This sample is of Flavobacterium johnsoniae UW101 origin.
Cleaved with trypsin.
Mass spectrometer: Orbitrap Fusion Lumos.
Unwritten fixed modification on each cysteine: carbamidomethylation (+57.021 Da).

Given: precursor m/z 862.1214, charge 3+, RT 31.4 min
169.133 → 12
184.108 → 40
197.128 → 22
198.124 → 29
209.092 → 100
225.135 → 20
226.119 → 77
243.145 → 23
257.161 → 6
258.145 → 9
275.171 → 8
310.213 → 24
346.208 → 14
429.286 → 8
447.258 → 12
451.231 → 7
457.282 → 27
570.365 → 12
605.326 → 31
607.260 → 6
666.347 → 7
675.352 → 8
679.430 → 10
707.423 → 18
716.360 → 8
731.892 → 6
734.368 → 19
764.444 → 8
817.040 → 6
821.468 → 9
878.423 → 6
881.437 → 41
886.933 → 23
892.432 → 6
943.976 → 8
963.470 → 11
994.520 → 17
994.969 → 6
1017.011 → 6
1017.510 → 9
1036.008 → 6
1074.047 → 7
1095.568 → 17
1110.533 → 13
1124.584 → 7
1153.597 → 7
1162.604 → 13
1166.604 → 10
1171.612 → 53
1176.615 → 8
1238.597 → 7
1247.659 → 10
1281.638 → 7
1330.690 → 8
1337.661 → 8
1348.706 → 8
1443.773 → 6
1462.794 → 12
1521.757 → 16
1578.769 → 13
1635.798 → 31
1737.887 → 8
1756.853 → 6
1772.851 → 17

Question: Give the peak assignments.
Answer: 275.171 y2; 346.208 y3; 447.258 y4; 605.326 y6; 734.368 y7; 881.437 y8; 994.520 y9; 1095.568 y10; 1166.604 y11; 1337.661 y13; 1521.757 y15; 1578.769 y16; 1635.798 y17; 1772.851 y18; 886.933 y18++; 1017.011 y20++; 1171.612 y23++; 243.145 b2; 257.161 y2-H2O; 258.145 y2-NH3; 716.360 y7-H2O; 878.423 y18-NH3++; 1162.604 y23-H2O++; 225.135 b2-H2O; 226.119 b2-NH3; 169.133 int. PV-CO; 197.128 int. PV; 310.213 int. PVI; 457.282 int. PVIF; 570.365 int. PVIFI; 707.423 int. PVIFIH; 1017.510 y20++ M+1

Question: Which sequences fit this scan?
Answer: NKPVIFIHGGPSGNATLFEGTTAQK (very strong, 99%)
Likely co-fragmented peptide: DVVHATQAQM[Oxidation]LHQFGGENVFQGR [z=3] - 451.231 b4; 963.470 y9; 1110.533 y10; 1238.597 y11